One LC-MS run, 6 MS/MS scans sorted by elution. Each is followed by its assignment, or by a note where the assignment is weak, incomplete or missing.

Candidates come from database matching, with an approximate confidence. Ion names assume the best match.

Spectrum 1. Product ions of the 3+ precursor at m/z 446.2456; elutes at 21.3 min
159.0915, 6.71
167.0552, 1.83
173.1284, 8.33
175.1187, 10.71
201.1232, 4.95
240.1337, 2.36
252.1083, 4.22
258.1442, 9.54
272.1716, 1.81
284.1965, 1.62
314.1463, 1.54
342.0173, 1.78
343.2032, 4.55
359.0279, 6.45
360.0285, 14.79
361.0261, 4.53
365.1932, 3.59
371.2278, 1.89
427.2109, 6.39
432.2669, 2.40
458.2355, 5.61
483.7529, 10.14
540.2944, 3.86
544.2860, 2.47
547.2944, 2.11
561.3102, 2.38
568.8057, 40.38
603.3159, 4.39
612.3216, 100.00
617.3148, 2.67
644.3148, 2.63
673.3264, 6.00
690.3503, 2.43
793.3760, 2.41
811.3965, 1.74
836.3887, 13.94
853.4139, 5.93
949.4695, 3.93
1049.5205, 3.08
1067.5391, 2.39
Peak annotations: y4 432.2669; y5 561.3102; y6 690.3503; y7 853.4139; y7(2+) 427.2109; y8(2+) 483.7529; y9(2+) 540.2944; y10(2+) 568.8057; y11(2+) 612.3216; b2 201.1232; b3 258.1442; b4 371.2278; y5-17 544.2860; y6-17 673.3264; y7-17 836.3887; y8-17 949.4695; y11-18(2+) 603.3159; b3-18 240.1337; a2 173.1284
Ranked matches:
1. ISGLIYEETRGV, very likely

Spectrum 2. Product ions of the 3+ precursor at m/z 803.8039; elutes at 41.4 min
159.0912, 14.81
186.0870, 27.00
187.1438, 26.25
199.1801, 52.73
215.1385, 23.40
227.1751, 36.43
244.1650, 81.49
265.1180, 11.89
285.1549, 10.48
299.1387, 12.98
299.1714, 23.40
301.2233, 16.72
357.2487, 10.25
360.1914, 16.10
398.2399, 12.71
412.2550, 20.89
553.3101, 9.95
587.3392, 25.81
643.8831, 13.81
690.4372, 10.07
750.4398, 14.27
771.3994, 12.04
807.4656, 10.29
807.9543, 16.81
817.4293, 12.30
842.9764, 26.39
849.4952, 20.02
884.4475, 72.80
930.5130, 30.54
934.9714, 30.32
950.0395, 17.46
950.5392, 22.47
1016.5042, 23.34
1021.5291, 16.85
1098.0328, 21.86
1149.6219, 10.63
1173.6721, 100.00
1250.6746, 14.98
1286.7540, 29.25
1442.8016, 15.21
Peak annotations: y2 244.1650; y3 357.2487; y7 849.4952; y10 1173.6721; y10(2+) 587.3392; y11 1286.7540; y11(2+) 643.8831; y14(2+) 750.4398; y15(2+) 807.4656; y16(2+) 842.9764; y18(2+) 950.0395; b2 227.1751; b4 412.2550; a2 199.1801; int(GQ) 186.0870; int(TI-28) 187.1438; int(TI) 215.1385; int(GQV) 285.1549; int(LGQ) 299.1714; int(LGQV) 398.2399; y18(2+) M+1 950.5392
Ranked matches:
1. LLGQVTIANGGVLPNIHQNLLPK, likely

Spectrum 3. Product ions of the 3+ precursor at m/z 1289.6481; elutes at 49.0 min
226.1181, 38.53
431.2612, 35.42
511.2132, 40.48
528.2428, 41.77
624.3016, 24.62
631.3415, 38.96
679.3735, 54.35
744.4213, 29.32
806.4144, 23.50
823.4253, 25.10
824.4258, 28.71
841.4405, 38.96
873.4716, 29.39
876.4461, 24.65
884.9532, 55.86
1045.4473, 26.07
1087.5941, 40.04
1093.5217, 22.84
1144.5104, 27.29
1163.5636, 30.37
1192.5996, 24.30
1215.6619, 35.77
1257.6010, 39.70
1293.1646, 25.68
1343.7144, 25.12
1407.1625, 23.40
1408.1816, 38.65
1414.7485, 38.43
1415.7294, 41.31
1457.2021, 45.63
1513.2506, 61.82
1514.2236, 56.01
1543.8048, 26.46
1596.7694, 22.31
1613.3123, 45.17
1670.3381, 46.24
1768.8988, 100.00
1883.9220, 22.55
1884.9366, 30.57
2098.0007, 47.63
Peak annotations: y4 431.2612; y6 631.3415; y7 744.4213; y8 873.4716; y10 1087.5941; y11 1215.6619; y12 1343.7144; y13 1414.7485; y14 1543.8048; y16 1768.8988; y16(2+) 884.9532; y17 1883.9220; y22(2+) 1192.5996; y26(2+) 1407.1625; y28(2+) 1513.2506; y30(2+) 1613.3123; b5 528.2428; b8 841.4405; b20 2098.0007; y16-17(2+) 876.4461; b5-17 511.2132; b6-17 624.3016; b8-18 823.4253; b8-17 824.4258; int(PQ) 226.1181; y17 M+1 1884.9366
Ranked matches:
1. IGNNEITVLVNDAEKGSDIDPQEAQQTLELAEANVK selected as M+1, very likely

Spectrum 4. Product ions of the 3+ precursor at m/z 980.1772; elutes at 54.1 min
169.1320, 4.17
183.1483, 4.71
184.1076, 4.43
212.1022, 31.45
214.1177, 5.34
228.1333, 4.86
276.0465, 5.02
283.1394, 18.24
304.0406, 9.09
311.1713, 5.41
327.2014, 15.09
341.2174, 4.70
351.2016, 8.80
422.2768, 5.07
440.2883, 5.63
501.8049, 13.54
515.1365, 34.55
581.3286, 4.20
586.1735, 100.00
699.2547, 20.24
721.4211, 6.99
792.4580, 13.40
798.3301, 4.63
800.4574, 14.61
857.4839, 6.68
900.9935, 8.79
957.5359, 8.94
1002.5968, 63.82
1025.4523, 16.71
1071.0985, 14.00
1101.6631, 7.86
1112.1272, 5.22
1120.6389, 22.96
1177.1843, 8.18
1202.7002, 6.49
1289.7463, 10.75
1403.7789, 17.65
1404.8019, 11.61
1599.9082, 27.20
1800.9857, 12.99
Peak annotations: y3 422.2768; y6 721.4211; y7 792.4580; y9 1002.5968; y9(2+) 501.8049; y10 1101.6631; y11 1202.7002; y12 1289.7463; y13 1403.7789; y15 1599.9082; y15(2+) 800.4574; y16(2+) 857.4839; y17 1800.9857; y17(2+) 900.9935; y18(2+) 957.5359; y20(2+) 1071.0985; y21(2+) 1120.6389; y22(2+) 1177.1843; b2 304.0406; b4 515.1365; b5 586.1735; b6 699.2547; b7 798.3301; b9 1025.4523; y21-17(2+) 1112.1272; a2 276.0465; int(PN-28) 184.1076; int(PN) 212.1022; int(VN) 214.1177; int(NL) 228.1333; int(PNA) 283.1394; int(NPV) 311.1713; int(IVN) 327.2014; int(NLI) 341.2174; int(IVNL) 440.2883; int(PIAAEV) 581.3286
Ranked matches:
1. C[Pyro-carbamidomethyl]C[Carbamidomethyl]PNAIVNLISNPVNSTVPIAAEVFKK, very likely

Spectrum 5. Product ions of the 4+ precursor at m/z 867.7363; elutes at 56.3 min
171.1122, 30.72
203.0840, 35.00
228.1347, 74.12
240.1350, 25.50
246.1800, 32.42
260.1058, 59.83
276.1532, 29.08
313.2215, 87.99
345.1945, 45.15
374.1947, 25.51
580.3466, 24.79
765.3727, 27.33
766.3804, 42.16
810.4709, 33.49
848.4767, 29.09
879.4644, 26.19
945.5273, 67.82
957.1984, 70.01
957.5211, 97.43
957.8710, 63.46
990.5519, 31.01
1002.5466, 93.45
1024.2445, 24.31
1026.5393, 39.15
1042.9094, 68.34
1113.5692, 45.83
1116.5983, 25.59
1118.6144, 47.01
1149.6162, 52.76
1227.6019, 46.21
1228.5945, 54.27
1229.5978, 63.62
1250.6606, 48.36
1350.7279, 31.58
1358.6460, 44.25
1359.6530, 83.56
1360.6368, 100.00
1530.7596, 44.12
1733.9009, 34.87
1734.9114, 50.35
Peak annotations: y2 246.1800; y8 848.4767; y9 945.5273; y10 1002.5466; y11 1149.6162; y12 1250.6606; y17 1733.9009; y22(2+) 1116.5983; y28(3+) 957.1984; y31(3+) 1042.9094; y34(3+) 1118.6144; b2 171.1122; b3 228.1347; b7-18 580.3466; y17 M+1 1734.9114
Ranked matches:
1. IGGIGTVPVGRVETGVLKPGMVVTFGPTGLTTEVK selected as M+1, long shot
2. IGGIGTVPVGR[Deamidated]VETGVLKPGMVVTFGPTGLTTEVK, long shot
A deamidated peptide is hard to tell from a heavier isotope of the unmodified one.

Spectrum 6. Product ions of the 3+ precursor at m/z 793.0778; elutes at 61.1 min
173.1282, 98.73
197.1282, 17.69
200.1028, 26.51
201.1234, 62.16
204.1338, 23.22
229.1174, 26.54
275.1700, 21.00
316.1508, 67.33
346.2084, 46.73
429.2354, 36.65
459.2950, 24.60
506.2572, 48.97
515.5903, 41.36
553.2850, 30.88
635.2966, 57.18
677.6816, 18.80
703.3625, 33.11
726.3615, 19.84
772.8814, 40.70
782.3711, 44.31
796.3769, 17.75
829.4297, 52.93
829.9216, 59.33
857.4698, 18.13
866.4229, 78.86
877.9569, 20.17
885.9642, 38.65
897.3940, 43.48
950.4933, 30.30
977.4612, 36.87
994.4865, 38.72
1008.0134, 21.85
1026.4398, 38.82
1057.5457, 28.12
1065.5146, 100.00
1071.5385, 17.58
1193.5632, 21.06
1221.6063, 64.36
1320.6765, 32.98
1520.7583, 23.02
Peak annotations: y2 275.1700; y3 346.2084; y4 459.2950; y6 703.3625; y7 866.4229; y8 994.4865; y9 1065.5146; y10 1221.6063; y11 1320.6765; y13 1520.7583; b2 201.1234; b3 316.1508; b4 429.2354; b8 857.4698; b10 1057.5457; y8-17 977.4612; b7-18 726.3615; b15-17(2+) 829.4297; b18-17(2+) 1008.0134; a2 173.1282; int(AQ) 200.1028; int(LD) 229.1174
Ranked matches:
1. SLDLDSIIAEVK[Formyl]AQYEDIAQK, very likely

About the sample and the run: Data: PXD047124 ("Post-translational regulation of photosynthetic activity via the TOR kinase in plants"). The sample originates from Nicotiana benthamiana. The study asks how TOR kinase regulates the chloroplast ppGpp synthase RSH3. Proteomic runs in Nicotiana benthamiana leaves test proximity labelling of proteins by TurboID-LST8 against a TurboID-YFP control (with or without co-expressed RSH3-GFP, 30 min or 2 h biotin). They also map phosphosites on immunoprecipitated RSH3 N-terminal region-GFP after TOR inhibition with AZD-8055 or a mock control. Sample details: material: leaf. The protease used was trypsin. Spectra were acquired by HCD fragmentation; the instrument was Q Exactive.